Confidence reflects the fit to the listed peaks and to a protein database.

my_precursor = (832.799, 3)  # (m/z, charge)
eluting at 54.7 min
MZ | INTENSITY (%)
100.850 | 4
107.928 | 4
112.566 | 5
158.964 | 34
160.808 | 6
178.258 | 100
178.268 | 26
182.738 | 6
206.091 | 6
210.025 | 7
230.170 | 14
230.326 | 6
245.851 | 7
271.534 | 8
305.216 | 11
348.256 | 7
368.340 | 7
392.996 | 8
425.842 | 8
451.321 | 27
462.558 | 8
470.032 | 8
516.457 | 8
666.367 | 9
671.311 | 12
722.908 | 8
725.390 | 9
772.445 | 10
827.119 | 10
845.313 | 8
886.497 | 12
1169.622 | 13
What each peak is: y1 +K[TMTpro] (451.32); y3 +NC[Carbamidomethyl] (725.39); b6 (671.31); b9^2 +VK[TMTpro]E (666.37); b10^2 +L (722.91); b11^2 +V (772.45); b13^2 +LD (886.50); parent-NH3^3 (827.12); cleaved tag (305.22)
Proposed peptide: NRTPSDVK[TMTpro]ELVLDNC[Carbamidomethyl]K[TMTpro], probable
Monoisotopic mass: 2495.3663 Da | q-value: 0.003 | From protein: Acidic leucine-rich nuclear phosphoprotein 32 family member A (Anp32a, O35381) | Protein positions: 13-28 | Stretches of unproven order: N1-D6, V7-E9, L12-D13, N14-C15

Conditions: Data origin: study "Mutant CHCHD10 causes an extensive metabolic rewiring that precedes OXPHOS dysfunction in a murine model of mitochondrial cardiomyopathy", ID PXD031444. The specimen is from Mus musculus. Protease used: trypsin. Acquisition: HCD on Orbitrap Fusion Lumos.